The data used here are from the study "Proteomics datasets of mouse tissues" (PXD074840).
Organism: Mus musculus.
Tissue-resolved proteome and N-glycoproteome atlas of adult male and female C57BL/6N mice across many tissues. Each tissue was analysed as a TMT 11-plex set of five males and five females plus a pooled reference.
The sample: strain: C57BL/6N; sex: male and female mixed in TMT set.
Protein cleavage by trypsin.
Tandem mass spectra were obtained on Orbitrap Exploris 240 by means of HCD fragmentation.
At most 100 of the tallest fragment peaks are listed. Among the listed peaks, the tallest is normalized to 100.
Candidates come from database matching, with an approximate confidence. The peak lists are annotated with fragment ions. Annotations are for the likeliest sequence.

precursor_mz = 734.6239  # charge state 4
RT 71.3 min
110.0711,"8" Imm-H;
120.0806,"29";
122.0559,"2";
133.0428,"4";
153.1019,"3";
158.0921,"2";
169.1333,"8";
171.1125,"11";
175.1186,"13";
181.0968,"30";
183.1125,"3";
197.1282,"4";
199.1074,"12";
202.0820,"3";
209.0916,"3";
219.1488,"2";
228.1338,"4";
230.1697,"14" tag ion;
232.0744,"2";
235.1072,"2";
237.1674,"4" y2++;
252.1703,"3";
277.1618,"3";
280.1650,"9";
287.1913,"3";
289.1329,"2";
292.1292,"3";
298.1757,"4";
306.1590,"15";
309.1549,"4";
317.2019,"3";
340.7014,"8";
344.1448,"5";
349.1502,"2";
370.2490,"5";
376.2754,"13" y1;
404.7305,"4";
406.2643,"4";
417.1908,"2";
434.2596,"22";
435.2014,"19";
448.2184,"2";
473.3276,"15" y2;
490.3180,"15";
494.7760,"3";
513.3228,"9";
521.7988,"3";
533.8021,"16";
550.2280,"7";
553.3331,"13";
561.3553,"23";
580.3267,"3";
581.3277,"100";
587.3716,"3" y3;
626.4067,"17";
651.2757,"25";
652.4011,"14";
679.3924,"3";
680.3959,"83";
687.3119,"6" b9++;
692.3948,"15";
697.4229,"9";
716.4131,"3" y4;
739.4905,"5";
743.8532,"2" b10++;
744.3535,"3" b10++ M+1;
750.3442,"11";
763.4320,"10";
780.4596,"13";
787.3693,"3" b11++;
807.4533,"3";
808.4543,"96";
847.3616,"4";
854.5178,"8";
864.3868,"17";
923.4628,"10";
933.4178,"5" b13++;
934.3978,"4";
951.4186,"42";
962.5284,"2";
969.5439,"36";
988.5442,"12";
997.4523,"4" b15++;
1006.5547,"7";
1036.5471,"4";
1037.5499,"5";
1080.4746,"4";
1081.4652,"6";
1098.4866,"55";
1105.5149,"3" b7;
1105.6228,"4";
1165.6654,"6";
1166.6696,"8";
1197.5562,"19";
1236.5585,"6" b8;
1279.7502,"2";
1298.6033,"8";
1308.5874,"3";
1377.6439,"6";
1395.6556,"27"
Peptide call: (+229.16)-WSMDENLMHISYEAGILENPK(+229.16)
Estimated confidence: 0.90
Monoisotopic mass: 2934.4661 Da
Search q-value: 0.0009
Order not shown by the fragments: W1-L7, Y12-E13, A14-G15